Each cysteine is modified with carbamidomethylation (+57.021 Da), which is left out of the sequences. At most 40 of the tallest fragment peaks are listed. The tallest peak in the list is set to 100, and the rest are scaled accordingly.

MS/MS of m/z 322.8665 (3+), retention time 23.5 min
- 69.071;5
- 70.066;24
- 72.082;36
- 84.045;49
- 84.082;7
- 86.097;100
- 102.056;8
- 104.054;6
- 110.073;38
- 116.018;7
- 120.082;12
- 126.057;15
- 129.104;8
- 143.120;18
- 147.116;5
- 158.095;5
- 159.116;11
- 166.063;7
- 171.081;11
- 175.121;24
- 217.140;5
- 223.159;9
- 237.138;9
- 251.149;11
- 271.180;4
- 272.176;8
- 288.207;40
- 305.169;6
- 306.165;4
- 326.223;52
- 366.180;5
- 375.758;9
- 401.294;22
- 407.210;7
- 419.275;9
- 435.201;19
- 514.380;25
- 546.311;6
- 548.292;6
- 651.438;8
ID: ESVHIILR (confident)
Calculated monoisotopic mass: 965.5658 Da; Precursor mass error: +12.2 ppm; Backbone bonds with an ion: 7 of 7; Source protein: Exportin-7 (XPO7, Q9UIA9); Taxon: Homo sapiens; Cleavage: one end was not made by the enzyme; Order not shown by the fragments: none
Explained peaks: y1 +R (175.121); y2 +L (288.207); y3 +I (401.294); y4 +I (514.380); y5 +H (651.438); y5^2+ (326.223); y6^2+ +V (375.758); y7^2+ +S (419.275); y1-NH3 (158.095); y2-NH3 (271.180); b4-H2O (435.201); b5-H2O (548.292); a1 (102.056); internal-VH (237.138); immonium V (72.082); immonium E-H2O (84.045); immonium L/I (86.097); immonium H (110.073)

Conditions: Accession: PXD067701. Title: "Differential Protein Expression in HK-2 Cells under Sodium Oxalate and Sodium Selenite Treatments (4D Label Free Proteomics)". Organism(s): Homo sapiens. Recorded for this sample: strain: HK-2; material: cells. Protein cleavage by trypsin. Spectra were recorded on Q Exactive using HCD fragmentation.